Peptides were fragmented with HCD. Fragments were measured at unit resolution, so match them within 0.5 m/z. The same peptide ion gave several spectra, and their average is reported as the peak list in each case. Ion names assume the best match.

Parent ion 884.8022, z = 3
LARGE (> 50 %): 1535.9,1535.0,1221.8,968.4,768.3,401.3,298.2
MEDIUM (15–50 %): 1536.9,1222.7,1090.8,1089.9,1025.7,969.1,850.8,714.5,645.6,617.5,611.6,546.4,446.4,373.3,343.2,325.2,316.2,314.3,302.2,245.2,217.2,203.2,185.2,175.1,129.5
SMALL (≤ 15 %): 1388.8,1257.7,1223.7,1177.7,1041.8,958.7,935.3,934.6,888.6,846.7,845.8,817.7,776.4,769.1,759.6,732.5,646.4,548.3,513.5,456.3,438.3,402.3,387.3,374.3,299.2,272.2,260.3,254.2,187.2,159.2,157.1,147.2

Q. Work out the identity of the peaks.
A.
y1	147.2
y2	260.3
y4	446.4
y7	759.6
y8	888.6
y9	1025.7
y9^2+	513.5
y11	1221.8
y11^2+	611.6
y14	1535.0
y14^2+	768.3
y18^2+	968.4
y19^2+	1041.8
b2	203.2
b3	316.2
b4	387.3
b2-18	185.2
b3-18	298.2
b5-18	456.3
a2	175.1
a9	934.6
y15^2+ or y23^3+	817.7
y11 isotope	1222.7
y14 isotope	1535.9

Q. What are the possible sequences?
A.
1) TTIASPFPFGVPTDPVHEEALSVLK (99%)

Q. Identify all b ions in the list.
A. b2, b3 and b4.